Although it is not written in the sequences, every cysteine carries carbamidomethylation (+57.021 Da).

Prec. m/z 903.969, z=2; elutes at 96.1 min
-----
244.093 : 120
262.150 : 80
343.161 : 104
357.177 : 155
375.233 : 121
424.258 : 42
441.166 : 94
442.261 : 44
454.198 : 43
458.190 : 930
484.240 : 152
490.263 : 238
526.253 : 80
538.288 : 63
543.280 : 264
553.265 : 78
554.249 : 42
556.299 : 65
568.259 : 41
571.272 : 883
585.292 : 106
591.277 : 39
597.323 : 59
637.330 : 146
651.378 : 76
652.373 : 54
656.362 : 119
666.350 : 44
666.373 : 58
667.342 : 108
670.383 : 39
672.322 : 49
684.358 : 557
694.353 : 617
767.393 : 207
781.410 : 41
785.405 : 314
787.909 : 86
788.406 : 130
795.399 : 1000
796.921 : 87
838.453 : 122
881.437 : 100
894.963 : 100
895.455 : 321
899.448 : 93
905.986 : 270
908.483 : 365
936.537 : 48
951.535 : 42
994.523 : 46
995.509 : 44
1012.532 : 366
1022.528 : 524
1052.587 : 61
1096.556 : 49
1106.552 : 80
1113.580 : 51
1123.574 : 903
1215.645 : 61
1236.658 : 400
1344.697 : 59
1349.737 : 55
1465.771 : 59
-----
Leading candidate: DVQDLLTNITGFDLSR (firm, 99%)
Modified residues: none | Formula: C78H127N21O28 | Share of listed intensity explained: 85% | Bond coverage: 13 of 15 | Residues whose order the peaks leave open: D1-V2, S15-R16
Marked peaks:
- int. QD, 244.093
- y2, 262.150
- b3, 343.161
- int. QDL, 357.177
- y3, 375.233
- b4-17, 441.166
- b4, 458.190
- y4, 490.263
- a5, 543.280
- b5-18, 553.265
- b5-17, 554.249
- b5, 571.272
- y5, 637.330
- a6, 656.362
- b6-18, 666.350
- y12-18(2+), 666.373
- b6, 684.358
- y6, 694.353
- b7-18, 767.393
- b7, 785.405
- y14-18(2+), 787.909
- y14-17(2+), 788.406
- y7, 795.399
- y14(2+), 796.921
- b8-18, 881.437
- precursor-18(2+), 894.963
- precursor-17(2+), 895.455
- b8, 899.448
- y8, 908.483
- b9-18, 994.523
- b9-17, 995.509
- b9, 1012.532
- y9, 1022.528
- b10-17, 1096.556
- y10-17, 1106.552
- b10, 1113.580
- y10, 1123.574
- y11, 1236.658
- y12, 1349.737

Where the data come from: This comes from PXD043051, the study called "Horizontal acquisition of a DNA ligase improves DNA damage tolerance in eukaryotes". The sample material stems from Adineta vaga. Recorded for this sample: material: whole animal soluble protein extract. For digestion, trypsin was used. The mass spectrometer was timsTOF Pro.